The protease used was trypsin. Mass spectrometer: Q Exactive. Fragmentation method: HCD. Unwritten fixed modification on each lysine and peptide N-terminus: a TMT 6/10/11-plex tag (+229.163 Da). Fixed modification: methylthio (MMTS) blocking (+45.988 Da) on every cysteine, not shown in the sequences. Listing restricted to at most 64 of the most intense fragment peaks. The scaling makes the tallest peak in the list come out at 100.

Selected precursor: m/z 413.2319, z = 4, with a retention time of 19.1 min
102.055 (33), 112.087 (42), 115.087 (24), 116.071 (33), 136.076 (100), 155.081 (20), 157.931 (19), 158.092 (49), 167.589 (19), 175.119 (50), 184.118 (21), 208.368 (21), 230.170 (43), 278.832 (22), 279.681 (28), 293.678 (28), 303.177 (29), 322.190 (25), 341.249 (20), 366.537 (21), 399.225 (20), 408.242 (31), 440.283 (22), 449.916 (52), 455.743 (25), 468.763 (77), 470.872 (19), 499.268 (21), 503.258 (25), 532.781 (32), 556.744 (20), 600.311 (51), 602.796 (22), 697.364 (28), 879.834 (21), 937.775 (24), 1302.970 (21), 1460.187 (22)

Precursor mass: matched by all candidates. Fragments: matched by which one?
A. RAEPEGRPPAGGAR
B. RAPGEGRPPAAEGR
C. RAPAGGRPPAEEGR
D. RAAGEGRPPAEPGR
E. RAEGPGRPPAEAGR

Result: E, RAEGPGRPPAEAGR.

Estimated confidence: firm, 99%
Annotation: 175.12 is y1, 303.18 is y3, 503.26 is y5, 600.31 is y6, 697.36 is y7, 455.74 is y9^2, 532.78 is y11^2, 293.68 is b3^2, 322.19 is b4^2, 399.23 is b6^2, 449.92 is b11^3, 158.09 is y1-NH3, 440.28 is b2-NH3, 468.76 is b7-NH3^2, 155.08 is int(GP), 102.06 is E immonium, 112.09 is R-NH3 immonium, 230.17 is whole tag